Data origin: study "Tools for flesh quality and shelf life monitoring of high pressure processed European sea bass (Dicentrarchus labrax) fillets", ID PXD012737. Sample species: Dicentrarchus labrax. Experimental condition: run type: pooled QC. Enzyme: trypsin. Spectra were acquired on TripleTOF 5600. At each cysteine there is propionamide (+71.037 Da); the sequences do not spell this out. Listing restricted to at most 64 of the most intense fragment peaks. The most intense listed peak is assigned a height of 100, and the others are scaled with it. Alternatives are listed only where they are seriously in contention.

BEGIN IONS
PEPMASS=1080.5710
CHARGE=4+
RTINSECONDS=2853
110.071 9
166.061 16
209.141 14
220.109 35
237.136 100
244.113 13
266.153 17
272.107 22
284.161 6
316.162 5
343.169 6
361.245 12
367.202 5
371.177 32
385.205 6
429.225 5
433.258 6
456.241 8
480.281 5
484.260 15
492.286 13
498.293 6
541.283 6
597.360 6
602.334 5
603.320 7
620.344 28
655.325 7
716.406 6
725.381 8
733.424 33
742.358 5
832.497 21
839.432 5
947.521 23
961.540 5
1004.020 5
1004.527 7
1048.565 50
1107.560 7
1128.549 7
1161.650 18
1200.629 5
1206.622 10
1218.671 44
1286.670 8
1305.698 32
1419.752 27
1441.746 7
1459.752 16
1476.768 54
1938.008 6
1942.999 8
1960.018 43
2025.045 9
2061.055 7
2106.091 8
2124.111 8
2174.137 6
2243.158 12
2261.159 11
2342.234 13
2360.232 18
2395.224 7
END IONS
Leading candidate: VHPVSTLVQGMHGVKDEVFLSVPCVLGNSGLTDVIQMTLK 99%
Mods: only the fixed ones
Calculated monoisotopic mass: 4318.2528 Da
Precursor mass error: +0.5 ppm
Share of listed intensity explained: 79%
Bond coverage: 20 of 39
Source protein: L-lactate dehydrogenase (ldha, A0A8C4EFY2)
Location: 278-317
Order taken from the database: V1-H2, P3-V4, S5-Q9, G10-H12, G13-F19, P23-L26, T38-K40
Labelled peaks: y3 (361.25), y4 (492.29), y5 (620.34), y6 (733.42), y7 (832.50), y8 (947.52), y9 (1048.57), y10 (1161.65), y11 (1218.67), y12 (1305.70), y13 (1419.75), y14 (1476.77), y18 (1960.02), b2 (237.14), b4 (433.26), b9 (961.54), b12 (1286.67), b19 (2061.06), b20 (2174.14), b20^3+ (725.38), b21 (2261.16), b22 (2360.23), y5-H2O (602.33), y14-NH3 (1459.75), y18-NH3 (1943.00), b6-H2O (603.32), b7-H2O (716.41), b21-H2O (2243.16), b22-H2O (2342.23), b27-H2O^2+ (1441.75), a2 (209.14), internal PC (272.11), internal PVS (284.16), internal VPC (371.18), internal PVST (385.21), internal DVIQ (456.24), internal PCVL (484.26), internal PVSTL (498.29), internal PVSTLV (597.36), internal PCVLGN (655.33), imm. H (110.07)